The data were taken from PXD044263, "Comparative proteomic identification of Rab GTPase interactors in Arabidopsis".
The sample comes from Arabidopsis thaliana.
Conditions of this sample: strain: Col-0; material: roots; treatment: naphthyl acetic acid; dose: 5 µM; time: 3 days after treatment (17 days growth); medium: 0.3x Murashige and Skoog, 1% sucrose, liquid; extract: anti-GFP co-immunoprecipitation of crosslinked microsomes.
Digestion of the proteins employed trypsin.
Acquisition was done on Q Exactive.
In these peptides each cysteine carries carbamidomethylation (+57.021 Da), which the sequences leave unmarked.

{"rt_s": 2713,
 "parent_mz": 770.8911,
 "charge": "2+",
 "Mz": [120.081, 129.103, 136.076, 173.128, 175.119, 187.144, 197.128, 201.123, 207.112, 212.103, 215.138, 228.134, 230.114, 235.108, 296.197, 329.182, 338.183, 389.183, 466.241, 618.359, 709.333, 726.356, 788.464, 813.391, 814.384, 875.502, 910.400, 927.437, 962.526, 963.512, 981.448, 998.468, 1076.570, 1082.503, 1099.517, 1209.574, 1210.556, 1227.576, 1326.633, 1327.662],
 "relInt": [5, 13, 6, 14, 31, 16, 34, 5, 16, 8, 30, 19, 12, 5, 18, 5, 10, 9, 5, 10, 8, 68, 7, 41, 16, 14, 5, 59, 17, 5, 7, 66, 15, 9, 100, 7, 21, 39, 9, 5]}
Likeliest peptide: LTVQTANSPYQYR
Confidence: 99%
Elemental formula: C68H105N19O22 | Monoisotopic mass: 1539.7682 Da | Explained intensity: 83% | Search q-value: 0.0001 | Order not fixed by the main ion series: L1-T2, P9-Y10
Fragment annotation:
Y immonium: 136.076
TV-CO internal: 173.128
y1: 175.119
a2: 187.144
b2-H2O: 197.128
TV internal: 201.123
QT-H2O internal: 212.103
b2: 215.138
VQ internal: 228.134
QT internal: 230.114
b3-H2O: 296.197
TVQ internal: 329.182
y2: 338.183
PYQ internal: 389.183
y3: 466.241
y5-NH3: 709.333
y5: 726.356
y6: 813.391
y7-NH3: 910.400
y7: 927.437
y8-NH3: 981.448
y8: 998.468
y9: 1099.517
y10-H2O: 1209.574
y10-NH3: 1210.556
y10: 1227.576
y11: 1326.633